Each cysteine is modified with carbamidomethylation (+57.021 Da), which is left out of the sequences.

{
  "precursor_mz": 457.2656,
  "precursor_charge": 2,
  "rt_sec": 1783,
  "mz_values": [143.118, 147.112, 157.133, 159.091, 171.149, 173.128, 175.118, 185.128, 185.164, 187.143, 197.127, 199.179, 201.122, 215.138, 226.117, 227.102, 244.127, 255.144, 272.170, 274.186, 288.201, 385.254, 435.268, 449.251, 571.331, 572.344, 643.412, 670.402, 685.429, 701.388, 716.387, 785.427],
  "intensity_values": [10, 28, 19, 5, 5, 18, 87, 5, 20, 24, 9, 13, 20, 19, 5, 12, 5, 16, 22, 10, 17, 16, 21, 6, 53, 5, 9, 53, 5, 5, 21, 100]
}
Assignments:
immonium W: 159.091
y1: 175.118
b2-18: 226.117
b2-17: 227.102
b2: 244.127
y2-17: 255.144
y2: 272.170
y3: 385.254
y4: 571.331
y5: 670.402
y6: 785.427
Candidate: KDVWLPR [99%]
Chemical formula: C43H68N12O10 | Calculated mass: 912.5181 Da | Mass error: -1.6 ppm | Bonds covered: 6 of 6 | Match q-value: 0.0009

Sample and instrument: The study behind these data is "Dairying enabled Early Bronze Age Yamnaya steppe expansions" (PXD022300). Sample details: organism: Homo sapiens; material: dental calculus (ancient). The protease used was trypsin. Instrument for these spectra: Q Exactive HF.